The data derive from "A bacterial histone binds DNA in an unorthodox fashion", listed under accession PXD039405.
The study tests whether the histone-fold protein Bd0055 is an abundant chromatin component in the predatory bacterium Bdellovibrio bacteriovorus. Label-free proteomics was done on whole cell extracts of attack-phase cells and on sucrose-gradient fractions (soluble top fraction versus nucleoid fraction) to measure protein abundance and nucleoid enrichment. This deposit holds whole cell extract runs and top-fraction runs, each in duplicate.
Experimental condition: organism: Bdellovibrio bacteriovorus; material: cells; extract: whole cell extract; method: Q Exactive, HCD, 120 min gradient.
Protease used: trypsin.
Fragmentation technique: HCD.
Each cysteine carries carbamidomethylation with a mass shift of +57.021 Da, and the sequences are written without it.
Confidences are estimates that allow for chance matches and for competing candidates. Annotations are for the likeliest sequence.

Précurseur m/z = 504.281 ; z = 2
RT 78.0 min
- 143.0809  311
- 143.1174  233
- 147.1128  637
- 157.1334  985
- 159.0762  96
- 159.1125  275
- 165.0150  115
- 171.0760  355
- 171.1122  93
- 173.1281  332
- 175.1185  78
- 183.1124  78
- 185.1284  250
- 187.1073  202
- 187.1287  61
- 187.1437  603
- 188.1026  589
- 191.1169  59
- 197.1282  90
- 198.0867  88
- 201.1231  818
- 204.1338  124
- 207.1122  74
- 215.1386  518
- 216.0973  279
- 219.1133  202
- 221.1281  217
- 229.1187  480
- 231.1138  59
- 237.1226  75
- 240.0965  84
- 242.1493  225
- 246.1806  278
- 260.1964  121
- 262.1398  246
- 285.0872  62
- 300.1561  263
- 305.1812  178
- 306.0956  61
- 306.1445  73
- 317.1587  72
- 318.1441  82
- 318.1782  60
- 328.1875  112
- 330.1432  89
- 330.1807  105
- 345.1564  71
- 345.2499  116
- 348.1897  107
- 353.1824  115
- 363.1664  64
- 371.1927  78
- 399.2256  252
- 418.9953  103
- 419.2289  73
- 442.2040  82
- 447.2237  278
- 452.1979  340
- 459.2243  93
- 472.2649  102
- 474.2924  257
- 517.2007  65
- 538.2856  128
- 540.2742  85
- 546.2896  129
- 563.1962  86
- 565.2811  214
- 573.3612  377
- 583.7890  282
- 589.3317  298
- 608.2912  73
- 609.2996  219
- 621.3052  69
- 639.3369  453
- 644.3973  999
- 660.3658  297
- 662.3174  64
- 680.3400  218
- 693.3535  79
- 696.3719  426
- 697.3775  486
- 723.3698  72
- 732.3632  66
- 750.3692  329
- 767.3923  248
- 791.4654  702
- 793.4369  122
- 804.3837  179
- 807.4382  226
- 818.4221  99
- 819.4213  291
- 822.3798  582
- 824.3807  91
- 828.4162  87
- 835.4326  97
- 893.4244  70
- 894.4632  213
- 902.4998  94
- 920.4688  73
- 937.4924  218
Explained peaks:
201.1231 b(2)
147.1128 y(1)
173.1281 a(2)
589.3317 y(5)
660.3658 b(6)
807.4382 y(7)
894.4632 y(8)
348.1897 b(3)
330.1807 b(3)-H2O
459.2243 y(4)-NH3
183.1124 b(2)-H2O
419.2289 b(4)
Peptide: LSFALQNSK
Certainty: 85%
Molecular formula: C45H74N12O14; Calculated mass: 1006.5447 Da; Share of listed intensity explained: 15%; Bonds covered: 6 of 8; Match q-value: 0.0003; Protein: histidine kinase (B9G79_11280, A0A1Z3N9I2); Neutral mass: 1006.547 Da
Apparently also in the isolation window: NTFAVEVVK/2 at m/z 503.78, with b(2) 216.0973, y(2) 246.1806, y(3) 345.2499, b(3) 363.1664, y(4) 474.2924, y(5) 573.3612, y(6) 644.3973, b(6) 662.3174, y(7) 791.4654